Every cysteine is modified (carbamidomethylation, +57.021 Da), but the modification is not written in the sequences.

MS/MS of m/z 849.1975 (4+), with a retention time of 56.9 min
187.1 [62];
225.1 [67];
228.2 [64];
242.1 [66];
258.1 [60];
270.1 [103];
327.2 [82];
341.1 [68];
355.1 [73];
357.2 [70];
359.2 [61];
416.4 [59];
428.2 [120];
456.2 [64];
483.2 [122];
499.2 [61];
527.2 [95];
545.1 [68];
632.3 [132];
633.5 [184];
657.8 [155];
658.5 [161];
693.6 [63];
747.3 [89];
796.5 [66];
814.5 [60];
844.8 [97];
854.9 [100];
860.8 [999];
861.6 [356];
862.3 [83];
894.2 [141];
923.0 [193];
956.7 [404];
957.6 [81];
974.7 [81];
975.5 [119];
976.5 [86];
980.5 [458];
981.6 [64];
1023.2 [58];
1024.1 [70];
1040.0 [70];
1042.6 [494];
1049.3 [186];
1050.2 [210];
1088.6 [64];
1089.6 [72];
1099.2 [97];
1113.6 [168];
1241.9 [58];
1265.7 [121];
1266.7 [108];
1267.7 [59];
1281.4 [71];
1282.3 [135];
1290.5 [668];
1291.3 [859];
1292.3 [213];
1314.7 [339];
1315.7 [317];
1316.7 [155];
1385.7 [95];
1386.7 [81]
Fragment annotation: y23³⁺ or y7 (860.8); y23²⁺ (1290.5); y11 (1314.7); y11 M+1 (1315.7); y18²⁺ (1049.3); y11²⁺ (657.8); y5 (632.3); a5 (428.2); y8 (975.5); b3 (270.1); precursor-H2O⁴⁺ (844.8); y12 (1385.7); b6 (527.2); y6 (747.3); y8 M+1 (976.5); b4 (327.2); y12 M+1 (1386.7); b9-H2O (796.5); a3 (242.1); b5 (456.2); a6 (499.2); y3 (416.4); y22²⁺ (1241.9)
Sequence: VGLGEATSVPGTVKPEDKLEAPELDLDSELRK as its M+1 isotope, 25%

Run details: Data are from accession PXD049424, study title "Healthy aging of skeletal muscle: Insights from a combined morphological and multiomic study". This one is from Homo sapiens. The sample: material: skeletal muscle biopsy; clinical group: healthy (no neuromuscular disorder); extract: whole tissue protein lysate, tryptic digest. Cleavage enzyme: trypsin. Recorded with HCD fragmentation (instrument: Orbitrap Fusion Lumos). Fragment tolerance: 0.5 m/z.